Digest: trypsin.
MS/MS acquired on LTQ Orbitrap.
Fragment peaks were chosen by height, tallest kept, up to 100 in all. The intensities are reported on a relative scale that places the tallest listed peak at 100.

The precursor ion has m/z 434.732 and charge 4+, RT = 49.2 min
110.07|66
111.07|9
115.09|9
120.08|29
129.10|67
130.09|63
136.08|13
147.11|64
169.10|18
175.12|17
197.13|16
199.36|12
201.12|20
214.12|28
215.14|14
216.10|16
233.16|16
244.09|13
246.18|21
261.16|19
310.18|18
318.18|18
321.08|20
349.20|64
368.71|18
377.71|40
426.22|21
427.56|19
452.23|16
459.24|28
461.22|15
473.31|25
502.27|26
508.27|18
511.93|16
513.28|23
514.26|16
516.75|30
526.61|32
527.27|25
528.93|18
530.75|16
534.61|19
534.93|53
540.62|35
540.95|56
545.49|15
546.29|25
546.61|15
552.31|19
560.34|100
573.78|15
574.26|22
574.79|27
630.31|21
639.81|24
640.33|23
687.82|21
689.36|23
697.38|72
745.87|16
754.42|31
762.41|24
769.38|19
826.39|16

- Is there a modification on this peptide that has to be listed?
  Yes, modified as follows: deamidation on N9.

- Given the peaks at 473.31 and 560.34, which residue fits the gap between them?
  Spacing 87.03 -> serine (S), residue mass 87.03.

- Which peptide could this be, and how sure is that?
  VNELRPGTN(deam)GHSLNVK
P(correct): 95%

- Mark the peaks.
  110.07 -> H immonium | 129.10 -> y1-H2O+ | 130.09 -> y1-NH3+ | 147.11 -> y1+ | 201.12 -> internal SL | 214.12 -> b2+ | 216.10 -> internal NE-CO | 244.09 -> internal NE | 246.18 -> y2+ | 349.20 -> y6++ | 368.71 -> y7-H2O++ | 377.71 -> y7++ | 426.22 -> y8-H2O++ | 427.56 -> y12+++ | 473.31 -> y4+ | 508.27 -> y14+++ | 513.28 -> internal NELR | 514.26 -> y10++ | 546.29 -> y15+++ | 560.34 -> y5+ | 697.38 -> y13++ | 745.87 -> b14++ | 754.42 -> y7+

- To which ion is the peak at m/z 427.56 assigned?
  m/z 427.56 represents y12+++, namely the last 12 residues (RPGTNGHSLNVK), charge 3+.

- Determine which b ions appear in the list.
  b2 and b14.